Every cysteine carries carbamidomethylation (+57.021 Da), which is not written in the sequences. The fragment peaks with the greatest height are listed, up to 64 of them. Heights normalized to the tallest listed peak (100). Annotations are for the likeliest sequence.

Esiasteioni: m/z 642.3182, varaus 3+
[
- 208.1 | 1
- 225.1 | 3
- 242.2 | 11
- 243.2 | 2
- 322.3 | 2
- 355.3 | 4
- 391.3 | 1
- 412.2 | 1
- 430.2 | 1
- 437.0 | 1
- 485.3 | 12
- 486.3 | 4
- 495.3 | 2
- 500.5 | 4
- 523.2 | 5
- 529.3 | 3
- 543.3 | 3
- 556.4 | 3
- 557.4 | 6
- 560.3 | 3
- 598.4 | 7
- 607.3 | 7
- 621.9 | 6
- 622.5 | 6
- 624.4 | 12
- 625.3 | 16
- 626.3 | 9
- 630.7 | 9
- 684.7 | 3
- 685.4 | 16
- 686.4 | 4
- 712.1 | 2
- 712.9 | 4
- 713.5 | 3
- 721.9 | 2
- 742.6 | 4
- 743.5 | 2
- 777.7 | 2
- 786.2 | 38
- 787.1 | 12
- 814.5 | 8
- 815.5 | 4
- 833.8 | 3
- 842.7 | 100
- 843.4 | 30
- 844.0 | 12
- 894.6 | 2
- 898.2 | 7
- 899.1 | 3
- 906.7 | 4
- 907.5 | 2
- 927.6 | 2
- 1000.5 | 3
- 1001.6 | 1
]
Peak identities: -
Top candidate: unknown
Observed mass: 1923.933 Da

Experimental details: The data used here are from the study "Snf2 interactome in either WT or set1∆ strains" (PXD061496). Sample organism: Saccharomyces cerevisiae. Recorded for this sample: material: Snf2-GFP affinity purification; extract: GFP nanobody pull-down, in-gel trypsin digest. enzyme=trypsin. The data come from Orbitrap Fusion. The fragment scans are low resolution (about ±0.5 m/z).